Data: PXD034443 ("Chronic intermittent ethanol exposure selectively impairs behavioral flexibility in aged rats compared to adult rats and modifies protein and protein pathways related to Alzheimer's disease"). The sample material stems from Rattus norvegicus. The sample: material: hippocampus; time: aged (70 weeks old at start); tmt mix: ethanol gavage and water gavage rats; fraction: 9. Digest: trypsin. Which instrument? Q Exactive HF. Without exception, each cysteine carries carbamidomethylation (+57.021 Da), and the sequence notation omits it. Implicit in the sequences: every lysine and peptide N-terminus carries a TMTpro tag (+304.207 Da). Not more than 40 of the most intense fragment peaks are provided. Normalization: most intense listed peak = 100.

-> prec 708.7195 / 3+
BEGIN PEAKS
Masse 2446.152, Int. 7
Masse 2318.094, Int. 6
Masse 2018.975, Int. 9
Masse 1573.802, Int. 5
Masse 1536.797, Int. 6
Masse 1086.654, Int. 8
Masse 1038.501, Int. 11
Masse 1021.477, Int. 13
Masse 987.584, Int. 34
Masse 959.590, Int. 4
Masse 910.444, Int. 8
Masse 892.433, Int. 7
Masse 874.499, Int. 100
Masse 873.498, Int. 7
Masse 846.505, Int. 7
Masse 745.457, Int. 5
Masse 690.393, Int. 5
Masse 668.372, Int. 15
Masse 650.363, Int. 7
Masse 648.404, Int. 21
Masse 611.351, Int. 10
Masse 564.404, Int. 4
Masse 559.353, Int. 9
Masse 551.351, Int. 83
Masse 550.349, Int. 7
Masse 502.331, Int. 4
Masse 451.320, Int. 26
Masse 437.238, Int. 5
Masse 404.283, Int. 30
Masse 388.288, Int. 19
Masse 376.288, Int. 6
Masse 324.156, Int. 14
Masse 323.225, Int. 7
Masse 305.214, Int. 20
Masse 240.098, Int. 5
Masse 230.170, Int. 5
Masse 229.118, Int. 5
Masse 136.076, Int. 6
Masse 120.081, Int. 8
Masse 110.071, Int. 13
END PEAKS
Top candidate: VFPPEIVE(-h2o)QMGCK (probable, 85%)
Mods: dehydration on E8; Chemical formula: C84[13C]14H156N18[15N]4O25S2; Precursor error: -1.8 ppm; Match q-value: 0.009; Species: Rattus norvegicus; Precursor neutral mass: 2123.137 Da
Fragment matches: imm. F 120.081 | internal E(-h2o)Q 240.098 | cleaved tag 305.214 | internal PPE 324.156 | a1 376.288 | b1 404.283 | internal PPEI 437.238 | y1 451.320 | b2 551.351 | y2 611.351 | b3 648.404 | y3-H2O 650.363 | y3 668.372 | b4 745.457 | a5 846.505 | b5 874.499 | y5-NH3 910.444 | a6 959.590 | b6 987.584 | y6-NH3 1021.477 | y6 1038.501 | b7 1086.654 | y11 1573.802